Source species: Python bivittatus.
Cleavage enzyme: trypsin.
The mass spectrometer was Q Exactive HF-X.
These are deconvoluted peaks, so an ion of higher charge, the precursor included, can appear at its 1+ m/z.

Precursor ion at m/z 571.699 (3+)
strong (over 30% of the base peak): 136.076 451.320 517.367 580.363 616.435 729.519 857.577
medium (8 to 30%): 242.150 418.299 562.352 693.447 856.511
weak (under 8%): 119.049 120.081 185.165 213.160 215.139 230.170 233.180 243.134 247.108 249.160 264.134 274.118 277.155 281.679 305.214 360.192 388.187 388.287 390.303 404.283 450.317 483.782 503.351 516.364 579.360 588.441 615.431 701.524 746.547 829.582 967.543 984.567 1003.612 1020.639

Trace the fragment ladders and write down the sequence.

For precursor m/z 571.699 and charge 3+: neutral mass 1712.075 Da.

Starting from water plus a proton (19.018), the y series reads from the C-terminus:
y1 451.320: +432.302 = K(+304.21)
y2 580.363: +129.043 = E
y3 693.447: +113.084 = L/I
y4 856.511: +163.064 = Y
y5 984.567: +128.056 = Q
From the end of the y ladder to the whole peptide (MH+): 728.52 = a stretch of undetermined residues

Stepping through the b ions from the N-terminus, beginning from a proton (1.007):
b1 418.299: +417.292 = L/I with the terminal +304.21
b2 517.367: +99.068 = V
b3 616.435: +99.068 = V
b4 729.519: +113.084 = L/I
b5 857.577: +128.058 = Q
b6 1020.639: +163.062 = Y
What remains between the final b ion and the whole peptide (MH+, less water)? 674.43 = a stretch of undetermined residues

[TMTpro]-IVVLQYLEK[TMTpro] matches; calculated mass 1712.073 Da. The steps do not tell L from I, so the letters chosen there are not shown by the ladders.

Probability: 0.99
Peak assignments:
ion	m/z
Imm-Y	136.076
int. VL-CO	185.165
int. VL	213.160
int. LE-CO	215.139
int. LQ	242.150
int. LE	243.134
int. YL-CO	249.160
int. YL	277.155
y2-H2O²⁺	281.679
intact tag	305.214
a1	390.303
b1	418.299
y1	451.320
y5-H2O²⁺	483.782
b2	517.367
y2-H2O	562.352
y2	580.363
a3	588.441
b3	616.435
y3	693.447
a4	701.524
b4	729.519
a5	829.582
y4	856.511
b5	857.577
y5-NH3	967.543
y5	984.567
b6-NH3	1003.612
b6	1020.639